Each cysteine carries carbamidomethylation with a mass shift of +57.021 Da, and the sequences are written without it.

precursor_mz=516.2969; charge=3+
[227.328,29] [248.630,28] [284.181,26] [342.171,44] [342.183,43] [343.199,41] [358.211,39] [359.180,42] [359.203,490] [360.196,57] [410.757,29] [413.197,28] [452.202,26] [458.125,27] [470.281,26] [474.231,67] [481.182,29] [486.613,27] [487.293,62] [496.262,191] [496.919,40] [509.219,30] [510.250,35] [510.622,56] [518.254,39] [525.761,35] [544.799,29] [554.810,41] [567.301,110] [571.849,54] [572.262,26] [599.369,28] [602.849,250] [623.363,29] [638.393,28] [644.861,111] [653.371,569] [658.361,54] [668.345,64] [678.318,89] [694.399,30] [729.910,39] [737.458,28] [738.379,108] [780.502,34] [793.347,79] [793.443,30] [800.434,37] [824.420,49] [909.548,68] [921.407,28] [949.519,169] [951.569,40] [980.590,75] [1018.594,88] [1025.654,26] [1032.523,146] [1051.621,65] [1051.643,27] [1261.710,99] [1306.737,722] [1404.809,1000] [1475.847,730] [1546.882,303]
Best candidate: AAVTVRPLATAHPSR [almost certain, 99%]
Modifications: none
Calculated monoisotopic mass: 1545.8740 Da
Mass error: -3.3 ppm
Bond coverage: 9 of 14
Source protein: LysR-family transcriptional regulator (CCNA_03811, A0A0H3CCL0)
Protein's organism: Caulobacter vibrioides
Measured neutral mass: 1545.869 Da
Stretches of unproven order: V5-R6, P7-A9, P13-R15
Fragment matches:
[227.328,29] [?] [248.630,28] [?] [284.181,26] [?] [342.171,44] [?] [342.183,43] [?] [343.199,41] [b4] [358.211,39] [?] [359.180,42] [?] [359.203,490] [y3] [360.196,57] [?] [410.757,29] [?] [413.197,28] [?] [452.202,26] [?] [458.125,27] [?] [470.281,26] [?] [474.231,67] [?] [481.182,29] [?] [486.613,27] [?] [487.293,62] [?] [496.262,191] [y4] [496.919,40] [?] [509.219,30] [?] [510.250,35] [?] [510.622,56] [parent-NH3+++] [518.254,39] [?] [525.761,35] [?] [544.799,29] [y10-NH3++] [554.810,41] [?] [567.301,110] [y5] [571.849,54] [?] [572.262,26] [?] [599.369,28] [?] [602.849,250] [y11++] [623.363,29] [?] [638.393,28] [?] [644.861,111] [y12-NH3++] [653.371,569] [y12++] [658.361,54] [?] [668.345,64] [y6] [678.318,89] [?] [694.399,30] [y13-NH3++] [729.910,39] [y14-NH3++] [737.458,28] [?] [738.379,108] [?] [780.502,34] [?] [793.347,79] [?] [793.443,30] [?] [800.434,37] [?] [824.420,49] [?] [909.548,68] [?] [921.407,28] [?] [949.519,169] [y9] [951.569,40] [?] [980.590,75] [b10] [1018.594,88] [?] [1025.654,26] [?] [1032.523,146] [?] [1051.621,65] [b11] [1051.643,27] [?] [1261.710,99] [?] [1306.737,722] [?] [1404.809,1000] [y13] [1475.847,730] [y14] [1546.882,303] [parent]

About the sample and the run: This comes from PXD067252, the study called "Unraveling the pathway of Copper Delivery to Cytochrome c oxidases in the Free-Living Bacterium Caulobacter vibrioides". The biological source of the sample is Caulobacter vibrioides NA1000. The sample: strain: NA1000; material: whole cells. The protein sample was treated with trypsin for digestion. Instrument | timsTOF Pro.